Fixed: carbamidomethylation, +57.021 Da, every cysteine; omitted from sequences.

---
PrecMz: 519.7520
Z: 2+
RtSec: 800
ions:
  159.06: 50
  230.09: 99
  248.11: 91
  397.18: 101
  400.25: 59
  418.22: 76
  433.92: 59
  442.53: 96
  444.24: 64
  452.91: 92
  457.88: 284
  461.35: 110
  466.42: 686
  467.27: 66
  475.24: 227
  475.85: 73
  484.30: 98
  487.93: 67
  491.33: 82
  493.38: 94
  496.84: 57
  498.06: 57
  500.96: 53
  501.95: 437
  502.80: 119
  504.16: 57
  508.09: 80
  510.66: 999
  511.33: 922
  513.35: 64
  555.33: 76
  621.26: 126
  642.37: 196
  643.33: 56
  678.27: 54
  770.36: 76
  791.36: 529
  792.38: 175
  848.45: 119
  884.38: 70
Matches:
1. GPNQSHGIGTA (99%)
Elemental formula: C42H67N15O16
Share of listed intensity explained: 48%
Bonds covered: 10 of 10
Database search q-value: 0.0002
Precursor neutral mass: 1037.489 Da
Peptide ends: one end was not made by the enzyme
Residues whose order the peaks leave open: none
Fragment matches: 230.09 -> y_3-H2O, 248.11 -> y_3, 397.18 -> b_4, 400.25 -> y_5-H2O, 418.22 -> y_5, 475.24 -> b_10 2+, 484.30 -> b_5, 491.33 -> y_10 2+, 510.66 -> prec-H2O 2+, 555.33 -> y_6, 621.26 -> b_6, 642.37 -> y_7, 643.33 -> y_7 13C, 678.27 -> b_7, 770.36 -> y_8, 791.36 -> b_8, 792.38 -> b_8 13C, 848.45 -> b_9, 884.38 -> y_9

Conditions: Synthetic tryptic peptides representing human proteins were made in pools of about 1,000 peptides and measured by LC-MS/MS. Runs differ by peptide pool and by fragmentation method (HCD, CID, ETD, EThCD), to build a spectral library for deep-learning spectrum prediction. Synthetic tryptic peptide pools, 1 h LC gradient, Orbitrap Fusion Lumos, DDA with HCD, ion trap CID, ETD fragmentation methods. Experimental condition: run type: standard; material: synthetic tryptic peptide pool. Fragmentation by CID. Fragment masses are of low resolution, good to about 0.5 m/z. No biological sample was used; the peptides were synthesised.